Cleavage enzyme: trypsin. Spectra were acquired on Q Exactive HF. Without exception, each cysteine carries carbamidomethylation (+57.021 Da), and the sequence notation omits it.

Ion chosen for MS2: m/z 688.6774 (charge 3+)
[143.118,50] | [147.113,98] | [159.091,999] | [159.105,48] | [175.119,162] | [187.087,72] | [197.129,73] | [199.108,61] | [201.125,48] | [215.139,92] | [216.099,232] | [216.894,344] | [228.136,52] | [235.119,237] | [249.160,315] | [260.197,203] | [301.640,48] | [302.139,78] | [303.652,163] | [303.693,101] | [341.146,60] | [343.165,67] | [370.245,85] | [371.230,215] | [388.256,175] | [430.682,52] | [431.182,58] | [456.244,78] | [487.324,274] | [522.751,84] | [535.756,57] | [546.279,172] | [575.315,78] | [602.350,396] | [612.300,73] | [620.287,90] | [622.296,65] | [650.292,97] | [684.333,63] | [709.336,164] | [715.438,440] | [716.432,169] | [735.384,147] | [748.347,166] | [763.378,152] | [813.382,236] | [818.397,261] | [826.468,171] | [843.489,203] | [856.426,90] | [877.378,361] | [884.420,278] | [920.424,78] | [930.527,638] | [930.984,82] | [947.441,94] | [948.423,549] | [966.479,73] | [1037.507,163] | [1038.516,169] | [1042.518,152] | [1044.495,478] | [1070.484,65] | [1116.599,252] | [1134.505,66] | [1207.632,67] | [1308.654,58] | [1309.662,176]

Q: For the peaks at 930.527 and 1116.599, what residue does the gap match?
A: The observed gap, 186.072, agrees with the residue mass of tryptophan (W), 186.079.

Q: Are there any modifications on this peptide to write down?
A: The answer is yes: oxidation on M3.

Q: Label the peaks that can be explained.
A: 147.113 y1; 260.197 y2; 388.256 y3; 487.324 y4; 602.350 y5; 715.438 y6; 843.489 y7; 930.527 y8; 1116.599 y9; 620.287 b5; 748.347 b6; 877.378 b7; 948.423 b8; 1134.505 b9; 370.245 y3-H2O; 371.230 y3-NH3; 826.468 y7-NH3; 187.087 b3-H2O(2+); 301.640 b5-H2O(2+); 813.382 b7-CH4SO; 430.682 b7-NH3(2+); 884.420 b8-CH4SO; 920.424 a8; 216.099 int SQ; 228.136 int VQ; 456.244 int QIDV; 159.091 imm(W); 431.182 b7-NH3(2+)+i

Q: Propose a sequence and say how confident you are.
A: SRM(+15.99)QTQEAWSQIDVQLK
Match confidence: near certain
Lower-ranked matches: none
Probably mixed in: NFDDTTDDVPENETGLER (3+, m/z 689.63): 175.119 y1; 575.315 y5; 818.397 y7; 947.441 y8; 1044.495 y9